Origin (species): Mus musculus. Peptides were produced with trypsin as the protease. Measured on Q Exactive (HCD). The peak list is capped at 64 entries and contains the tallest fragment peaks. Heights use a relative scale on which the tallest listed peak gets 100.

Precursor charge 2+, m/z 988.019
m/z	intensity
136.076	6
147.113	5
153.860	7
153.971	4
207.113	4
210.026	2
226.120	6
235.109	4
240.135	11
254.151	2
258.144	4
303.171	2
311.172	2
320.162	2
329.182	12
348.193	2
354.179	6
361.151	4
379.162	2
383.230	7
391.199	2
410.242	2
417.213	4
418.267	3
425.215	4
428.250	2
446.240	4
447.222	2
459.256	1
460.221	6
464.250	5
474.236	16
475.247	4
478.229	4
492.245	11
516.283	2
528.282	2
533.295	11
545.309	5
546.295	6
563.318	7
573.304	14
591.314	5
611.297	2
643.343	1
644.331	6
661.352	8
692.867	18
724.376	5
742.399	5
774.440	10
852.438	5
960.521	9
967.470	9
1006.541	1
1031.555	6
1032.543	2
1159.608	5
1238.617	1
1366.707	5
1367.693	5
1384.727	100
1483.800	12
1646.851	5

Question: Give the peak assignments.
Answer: 136.076 imm Y, 147.113 y(1)+, 207.113 internal AY-CO, 226.120 internal PQ, 235.109 internal AY, 240.135 b(3)-H2O+, 258.144 b(3)+, 311.172 b(4)-H2O+, 329.182 b(4)+, 348.193 internal IAY, 354.179 internal PQQ, 418.267 y(4)+, 425.215 internal PQQA, 464.250 a(5)+, 474.236 b(5)-H2O+, 492.245 b(5)+, 516.283 y(9)++, 533.295 y(5)+, 563.318 a(6)+, 573.304 b(6)-H2O+, 591.314 b(6)+, 611.297 internal PQQAW, 643.343 y(6)-H2O+, 644.331 y(11)++, 661.352 y(6)+, 692.867 y(12)++, 724.376 internal PQQAWI, 742.399 y(13)++, 774.440 y(7)+, 960.521 y(8)+, 1031.555 y(9)+, 1159.608 y(10)+, 1366.707 y(12)-H2O+, 1367.693 y(12)-NH3+, 1384.727 y(12)+, 1483.800 y(13)+, 1646.851 y(14)+

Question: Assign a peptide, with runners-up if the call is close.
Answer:
* GSIAYVPQQAWIQN[Deamidated]GTIK 0.98

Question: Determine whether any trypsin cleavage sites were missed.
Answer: None were missed.

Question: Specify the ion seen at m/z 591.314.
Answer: For m/z 591.314, the assignment is b(6)+: the first 6 residues (GSIAYV), charge 1+.